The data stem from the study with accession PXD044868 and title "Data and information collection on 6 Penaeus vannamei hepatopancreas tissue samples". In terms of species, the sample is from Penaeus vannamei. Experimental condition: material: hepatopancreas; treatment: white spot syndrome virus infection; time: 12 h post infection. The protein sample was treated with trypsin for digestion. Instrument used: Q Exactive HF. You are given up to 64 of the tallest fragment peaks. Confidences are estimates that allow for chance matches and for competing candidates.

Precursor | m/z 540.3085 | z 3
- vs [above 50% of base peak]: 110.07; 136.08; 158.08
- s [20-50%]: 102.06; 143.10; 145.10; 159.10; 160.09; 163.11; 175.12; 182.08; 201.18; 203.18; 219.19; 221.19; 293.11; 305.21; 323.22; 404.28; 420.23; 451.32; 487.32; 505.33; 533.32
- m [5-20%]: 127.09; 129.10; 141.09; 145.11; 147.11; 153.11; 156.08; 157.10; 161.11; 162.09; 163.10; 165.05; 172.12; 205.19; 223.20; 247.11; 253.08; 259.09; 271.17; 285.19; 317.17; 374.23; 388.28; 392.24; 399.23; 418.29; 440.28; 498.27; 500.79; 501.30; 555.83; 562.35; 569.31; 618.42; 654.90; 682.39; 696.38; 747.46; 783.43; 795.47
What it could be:
1. (itraq8)-VTLEEK(itraq8)EY: 0.99
Chemical formula: C59[13C]14H119N15[15N]2O23
Monoisotopic mass: 1617.9075 Da
Precursor mass error: -2.4 ppm
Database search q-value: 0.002
Precursor neutral mass: 1617.904 Da
Residues whose order the peaks leave open: L3-E4, E5-K6
Assignments:
136.08: imm(Y)
404.28: b1
102.06: imm(E)
487.32: b2-H2O
505.33: b2
182.08: y1
293.11: y2-H2O
747.46: b4
654.90: b6²⁺